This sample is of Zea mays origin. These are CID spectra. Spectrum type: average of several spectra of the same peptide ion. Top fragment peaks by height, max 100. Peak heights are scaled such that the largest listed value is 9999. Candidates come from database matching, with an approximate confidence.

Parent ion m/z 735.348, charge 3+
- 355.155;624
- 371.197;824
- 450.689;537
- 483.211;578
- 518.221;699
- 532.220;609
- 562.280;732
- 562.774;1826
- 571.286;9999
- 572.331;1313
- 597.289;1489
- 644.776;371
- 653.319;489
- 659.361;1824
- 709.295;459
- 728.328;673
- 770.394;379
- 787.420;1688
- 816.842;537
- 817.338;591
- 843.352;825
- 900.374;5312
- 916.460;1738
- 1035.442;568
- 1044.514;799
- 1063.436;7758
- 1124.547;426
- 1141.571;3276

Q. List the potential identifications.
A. RVDPEMDGYPQEQSPLTNK
Posterior probability: 0.99

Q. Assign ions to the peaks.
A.
355.16: internal PQE
371.20: b3
450.69: b8++
483.21: internal PQEQ
518.22: internal YPQE
532.22: b9++
562.28: y10-H2O++
562.77: y10-NH3++
571.29: y10++
572.33: y5
597.29: b5
644.78: b11++
659.36: y6
709.30: b12++
728.33: b6
770.39: y7-NH3
787.42: y7
816.84: b14++
817.34: b14++ iso1
843.35: b7
900.37: b8
916.46: y8
1035.44: a9
1044.51: y9
1063.44: b9
1124.55: y10-NH3
1141.57: y10

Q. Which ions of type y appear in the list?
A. y5, y6, y7, y8, y9 and y10.